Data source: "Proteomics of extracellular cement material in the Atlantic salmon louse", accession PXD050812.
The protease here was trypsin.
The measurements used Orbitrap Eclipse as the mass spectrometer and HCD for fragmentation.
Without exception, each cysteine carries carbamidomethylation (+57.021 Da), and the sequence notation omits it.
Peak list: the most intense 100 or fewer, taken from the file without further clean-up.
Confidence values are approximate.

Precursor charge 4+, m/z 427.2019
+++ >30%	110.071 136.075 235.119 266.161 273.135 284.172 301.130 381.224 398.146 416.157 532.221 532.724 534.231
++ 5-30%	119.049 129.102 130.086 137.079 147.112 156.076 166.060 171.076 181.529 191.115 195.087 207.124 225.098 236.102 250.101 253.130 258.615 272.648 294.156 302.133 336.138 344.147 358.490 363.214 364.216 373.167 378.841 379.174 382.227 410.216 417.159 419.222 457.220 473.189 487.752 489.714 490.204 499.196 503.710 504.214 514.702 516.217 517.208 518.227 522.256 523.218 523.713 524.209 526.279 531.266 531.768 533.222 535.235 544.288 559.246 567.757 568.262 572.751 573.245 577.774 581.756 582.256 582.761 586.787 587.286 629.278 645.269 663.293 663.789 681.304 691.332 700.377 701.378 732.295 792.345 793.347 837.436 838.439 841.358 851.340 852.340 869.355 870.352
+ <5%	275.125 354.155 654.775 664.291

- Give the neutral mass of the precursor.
  Computed: 1704.778 Da. Method: (m/z − 1.00728) × 4.

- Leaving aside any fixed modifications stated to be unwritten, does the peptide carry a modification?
  Negative.

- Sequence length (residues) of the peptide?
  A total of 14 residues.

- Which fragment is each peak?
  110.071 immonium H, 129.102 y1-H2O, 130.086 y1-NH3, 136.075 immonium Y, 137.079 immonium Y 13C, 147.112 y1, 191.115 y3++, 195.087 HG internal, 207.124 PH-CO internal, 225.098 SH internal, 235.119 PH internal, 250.101 b4-H2O++, 266.161 y2-H2O, 272.648 y4++, 273.135 a2, 275.125 HH internal, 284.172 y2, 294.156 HGV internal, 301.130 b2, 302.133 b2 13C, 363.214 y3-H2O, 364.216 y3-H2O 13C, 381.224 y3, 382.227 y3 13C, 398.146 b3-H2O, 416.157 b3, 417.159 b3 13C, 419.222 y7++, 457.220 HGVY internal, 487.752 y8++, 499.196 b4-H2O, 503.710 b8++, 504.214 b8++ 13C, 517.208 b4, 522.256 y9-H2O++, 523.218 b9-H2O++, 523.713 b9-NH3++, 526.279 y4-H2O, 531.266 y9++, 531.768 y9++ 13C, 532.221 b9++, 532.724 b9++ 13C, 533.222 b9++ 13C2, 544.288 y4, 572.751 b10-H2O++, 573.245 b10-NH3++, 581.756 b10++, 582.256 b10++ 13C, 582.761 b10++ 13C2, 586.787 y10-NH3++, 587.286 y10-NH3++ 13C, 645.269 b5, 654.775 b11-NH3++, 663.293 b11++, 663.789 b11++ 13C, 664.291 b11++ 13C2, 700.377 y6, 701.378 y6 13C, 732.295 b6, 837.436 y7, 838.439 y7 13C, 841.358 a7, 851.340 b7-H2O, 852.340 b7-H2O 13C, 869.355 b7, 870.352 b7 13C

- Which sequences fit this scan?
  HYDTQSHHGVYPHK
ID confidence: confident
Could also be: none found

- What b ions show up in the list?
  b2, b3, b4, b5, b6, b7, b8, b9, b10 and b11.

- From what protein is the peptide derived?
  Female cement gland secreted 4 (A0A649ZTZ6), residues 671 to 684; the same sequence is also encoded elsewhere (other genes: 1).

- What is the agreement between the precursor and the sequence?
  The mass error is +1.6 ppm, as the calculated m/z is 427.2012.